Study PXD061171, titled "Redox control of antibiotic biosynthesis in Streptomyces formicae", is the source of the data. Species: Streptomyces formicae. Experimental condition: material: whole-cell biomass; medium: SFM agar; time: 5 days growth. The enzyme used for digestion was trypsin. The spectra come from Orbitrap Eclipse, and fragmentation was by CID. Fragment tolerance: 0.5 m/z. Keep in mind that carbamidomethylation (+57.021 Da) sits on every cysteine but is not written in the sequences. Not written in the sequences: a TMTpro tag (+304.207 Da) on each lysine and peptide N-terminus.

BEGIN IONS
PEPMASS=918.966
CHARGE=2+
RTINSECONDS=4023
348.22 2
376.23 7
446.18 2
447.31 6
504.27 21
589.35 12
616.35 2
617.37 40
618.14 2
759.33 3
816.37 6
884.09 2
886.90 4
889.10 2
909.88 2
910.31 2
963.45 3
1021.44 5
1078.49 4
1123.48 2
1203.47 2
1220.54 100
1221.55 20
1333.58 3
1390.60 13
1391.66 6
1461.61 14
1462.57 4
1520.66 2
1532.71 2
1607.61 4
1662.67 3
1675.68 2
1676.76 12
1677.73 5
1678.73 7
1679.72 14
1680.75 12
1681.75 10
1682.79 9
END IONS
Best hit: AAGIPCFGPSEEAAR - 0.99
Chemical formula: C73[13C]7H126N20[15N]2O25S
Calculated mass: 1835.9161 Da
Backbone bonds with an ion: 11 of 14
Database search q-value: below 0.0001
Protein's organism: Streptomyces formicae
Marked peaks: 446.18 y4, 759.33 y7 +PSE, 816.37 y8 +G, 963.45 y9 +F, 1123.48 y10 +C, 1220.54 y11 +P, 1333.58 y12 +I, 1390.60 y13 +G, 1461.61 y14 +A, 376.23 b1 +A, 447.31 b2 +A, 504.27 b3 +G, 617.37 b4 +I, 1021.44 b7 +PCF, 1078.49 b8 +G, 1391.66 b11 +PSE, 1520.66 b12 +E, 1662.67 b14 +AA, 1203.47 y11-NH3, 348.22 a1, 589.35 a4, 909.88 precursor-H2O++, 1221.55 y11 isotope, 1462.57 y14 isotope